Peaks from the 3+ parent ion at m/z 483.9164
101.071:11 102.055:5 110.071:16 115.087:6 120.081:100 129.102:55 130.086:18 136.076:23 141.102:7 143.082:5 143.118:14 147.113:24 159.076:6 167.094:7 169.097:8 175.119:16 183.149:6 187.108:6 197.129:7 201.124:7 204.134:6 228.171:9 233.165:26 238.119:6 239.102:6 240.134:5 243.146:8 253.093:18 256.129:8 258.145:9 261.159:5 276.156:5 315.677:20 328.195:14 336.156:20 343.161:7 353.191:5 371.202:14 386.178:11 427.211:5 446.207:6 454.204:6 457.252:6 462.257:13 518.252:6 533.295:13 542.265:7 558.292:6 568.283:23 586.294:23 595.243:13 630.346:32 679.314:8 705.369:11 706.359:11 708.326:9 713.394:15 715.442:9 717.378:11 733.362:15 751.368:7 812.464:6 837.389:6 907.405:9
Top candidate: NRDVTFSPASVEK
Est. probability: 99%
Modifications: none; Formula: C62H100N18O22; Share of listed intensity explained: 54%; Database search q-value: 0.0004; Protein match: Mesencephalic astrocyte derived neurotrophic factor (MANF, F6U999); Organism: Equus caballus
Interpreted peaks: 102.055 (imm E), 120.081 (imm F), 129.102 (y_1-18), 130.086 (y_1-17), 147.113 (y_1), 238.119 (internal-SPA-18), 256.129 (internal-SPA), 258.145 (y_2-18), 276.156 (y_2), 315.677 (y_6^2+), 336.156 (internal-TFS), 343.161 (internal-SPAS), 371.202 (internal-RDV), 386.178 (b_3), 462.257 (y_4), 533.295 (y_5), 568.283 (b_5-18), 586.294 (b_5), 630.346 (y_6), 705.369 (a_6), 717.378 (y_7), 733.362 (b_6)

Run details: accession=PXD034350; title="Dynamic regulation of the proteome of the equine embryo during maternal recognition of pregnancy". Organism of origin: Equus caballus. Experimental condition: material: embryo (conceptus). Protein cleavage by trypsin. How were the spectra acquired? On Q Exactive HF, using HCD.